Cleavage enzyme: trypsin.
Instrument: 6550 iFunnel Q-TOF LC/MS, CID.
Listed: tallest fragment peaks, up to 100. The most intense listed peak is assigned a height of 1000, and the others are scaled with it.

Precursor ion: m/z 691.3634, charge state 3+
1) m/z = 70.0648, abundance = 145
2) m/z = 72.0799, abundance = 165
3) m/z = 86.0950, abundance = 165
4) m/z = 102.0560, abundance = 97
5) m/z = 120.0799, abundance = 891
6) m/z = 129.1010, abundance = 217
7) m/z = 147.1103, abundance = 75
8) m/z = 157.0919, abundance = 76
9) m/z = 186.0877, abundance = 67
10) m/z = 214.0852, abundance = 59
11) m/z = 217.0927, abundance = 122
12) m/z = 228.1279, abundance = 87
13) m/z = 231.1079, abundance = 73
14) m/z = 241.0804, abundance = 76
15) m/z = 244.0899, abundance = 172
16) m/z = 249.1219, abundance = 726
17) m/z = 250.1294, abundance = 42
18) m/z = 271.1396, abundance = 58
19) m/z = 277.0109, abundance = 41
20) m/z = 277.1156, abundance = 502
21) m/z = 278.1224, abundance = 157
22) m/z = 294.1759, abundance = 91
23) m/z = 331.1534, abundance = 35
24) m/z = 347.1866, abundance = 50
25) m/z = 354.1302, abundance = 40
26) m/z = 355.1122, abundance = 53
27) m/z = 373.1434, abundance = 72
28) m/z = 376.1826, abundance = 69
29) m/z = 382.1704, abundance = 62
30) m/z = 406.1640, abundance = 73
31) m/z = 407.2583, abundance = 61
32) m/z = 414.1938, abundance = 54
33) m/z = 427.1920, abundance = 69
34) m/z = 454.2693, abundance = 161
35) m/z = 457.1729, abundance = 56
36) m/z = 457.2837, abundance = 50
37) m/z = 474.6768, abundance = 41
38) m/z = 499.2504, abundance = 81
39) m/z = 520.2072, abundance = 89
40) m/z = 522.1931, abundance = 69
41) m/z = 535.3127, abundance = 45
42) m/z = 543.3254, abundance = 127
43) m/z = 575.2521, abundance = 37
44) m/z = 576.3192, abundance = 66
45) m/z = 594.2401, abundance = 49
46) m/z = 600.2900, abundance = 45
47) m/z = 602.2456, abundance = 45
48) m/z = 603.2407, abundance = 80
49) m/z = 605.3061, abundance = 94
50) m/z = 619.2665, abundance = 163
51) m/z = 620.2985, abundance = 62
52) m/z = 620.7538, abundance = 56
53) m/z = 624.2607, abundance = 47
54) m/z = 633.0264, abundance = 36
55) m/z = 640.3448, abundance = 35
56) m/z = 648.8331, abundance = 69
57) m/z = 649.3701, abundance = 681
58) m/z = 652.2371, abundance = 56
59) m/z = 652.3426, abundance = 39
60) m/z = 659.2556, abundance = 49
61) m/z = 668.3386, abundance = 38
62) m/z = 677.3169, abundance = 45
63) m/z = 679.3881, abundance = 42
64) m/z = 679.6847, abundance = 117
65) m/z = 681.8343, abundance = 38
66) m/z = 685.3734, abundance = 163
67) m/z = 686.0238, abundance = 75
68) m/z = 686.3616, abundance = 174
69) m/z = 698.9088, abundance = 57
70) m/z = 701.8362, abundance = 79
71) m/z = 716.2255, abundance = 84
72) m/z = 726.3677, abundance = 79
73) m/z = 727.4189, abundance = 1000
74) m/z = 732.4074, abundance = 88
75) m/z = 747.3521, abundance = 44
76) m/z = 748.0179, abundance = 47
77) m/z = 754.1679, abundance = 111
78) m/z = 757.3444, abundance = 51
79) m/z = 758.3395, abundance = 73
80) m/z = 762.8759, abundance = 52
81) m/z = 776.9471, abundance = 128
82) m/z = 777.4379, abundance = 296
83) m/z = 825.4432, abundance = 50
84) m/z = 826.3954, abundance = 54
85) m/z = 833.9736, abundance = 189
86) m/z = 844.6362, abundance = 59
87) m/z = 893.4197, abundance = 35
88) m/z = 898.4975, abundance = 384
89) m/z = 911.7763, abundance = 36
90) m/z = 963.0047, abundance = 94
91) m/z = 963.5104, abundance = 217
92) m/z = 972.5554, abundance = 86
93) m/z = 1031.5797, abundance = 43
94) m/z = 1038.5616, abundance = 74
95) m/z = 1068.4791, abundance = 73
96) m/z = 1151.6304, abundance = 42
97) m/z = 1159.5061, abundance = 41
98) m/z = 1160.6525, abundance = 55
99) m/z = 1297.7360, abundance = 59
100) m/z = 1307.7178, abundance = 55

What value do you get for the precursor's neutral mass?
A neutral mass of 2071.068 Da follows from (m/z − 1.00728) × 3.

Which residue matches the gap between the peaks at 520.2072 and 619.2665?
The separation is 99.0593, consistent with valine (V) at residue mass 99.0684.

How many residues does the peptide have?
Number of residues: 18.

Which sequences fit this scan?
FEENVGVPDLKEDQVLIK
Est. probability: 90%

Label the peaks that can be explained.
P immonium	70.0648
V immonium	72.0799
L/I immonium	86.0950
E immonium	102.0560
F immonium	120.0799
y1-H2O	129.1010
y1	147.1103
a2	249.1219
internal-NVG	271.1396
b2	277.1156
b3	406.1640
b4	520.2072
y9^2	543.3254
b5-NH3	602.2456
b5	619.2665
y11^2	649.3701
b6-NH3	659.2556
parent-H2O^3	685.3734
y12^2	698.9088
y13^2	727.4189
b7-H2O	757.3444
b7-NH3	758.3395
y14^2	776.9471
y15-NH3^2	825.4432
y15^2	833.9736
y16^2	898.4975
y17^2	963.0047
b17^2	963.5104
y8	972.5554
y11	1297.7360

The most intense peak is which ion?
That's y13^2 at m/z 727.4189, in other words the last 13 residues (GVPDLKEDQVLIK), charge 2+.

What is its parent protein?
Quinone oxidoreductase-like protein (L484_020499, W9S8N9, Morus notabilis), residues 25 to 42 (not unique: other genes encoding it, 1).

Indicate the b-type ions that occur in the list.
b2, b3, b4, b5 and b17.

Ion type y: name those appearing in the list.
y1, y8, y9, y11, y12, y13, y14, y15, y16 and y17.